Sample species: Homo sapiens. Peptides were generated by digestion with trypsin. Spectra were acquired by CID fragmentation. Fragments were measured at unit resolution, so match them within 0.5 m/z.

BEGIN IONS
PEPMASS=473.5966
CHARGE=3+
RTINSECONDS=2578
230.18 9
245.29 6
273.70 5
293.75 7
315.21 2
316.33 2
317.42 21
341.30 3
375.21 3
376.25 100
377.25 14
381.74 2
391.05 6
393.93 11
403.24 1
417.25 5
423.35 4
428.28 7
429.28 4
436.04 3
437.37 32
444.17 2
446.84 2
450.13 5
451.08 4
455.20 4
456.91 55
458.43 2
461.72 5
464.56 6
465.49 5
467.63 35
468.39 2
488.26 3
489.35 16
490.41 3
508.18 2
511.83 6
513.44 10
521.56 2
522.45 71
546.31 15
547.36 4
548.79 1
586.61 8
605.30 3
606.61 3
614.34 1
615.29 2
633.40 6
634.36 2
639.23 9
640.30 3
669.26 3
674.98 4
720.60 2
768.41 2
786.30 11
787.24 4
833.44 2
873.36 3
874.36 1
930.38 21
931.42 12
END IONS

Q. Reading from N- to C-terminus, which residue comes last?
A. K, lysine.

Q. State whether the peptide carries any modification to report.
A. Yes. Modification list: a TMT 6/10/11-plex tag on the N-terminus and a TMT 6/10/11-plex tag on K8.

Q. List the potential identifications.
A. (tmt)-DYMFSGLK(tmt)
Reliability: 99%

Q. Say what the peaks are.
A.
* 273.70 = y3²⁺
* 317.42 = y4²⁺
* 376.25 = y1
* 377.25 = y1+i
* 393.93 = b4²⁺
* 437.37 = b5²⁺
* 467.63 = precursor-H2O³⁺
* 489.35 = y2
* 490.41 = y2+i
* 508.18 = b2
* 513.44 = b7-H2O²⁺
* 522.45 = b7²⁺
* 546.31 = y3
* 547.36 = y3+i
* 633.40 = y4
* 634.36 = y4+i
* 639.23 = b3
* 640.30 = b3+i
* 786.30 = b4
* 787.24 = b4+i
* 873.36 = b5
* 874.36 = b5+i
* 930.38 = b6
* 931.42 = b6+i

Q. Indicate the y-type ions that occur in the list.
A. y1, y2, y3 and y4.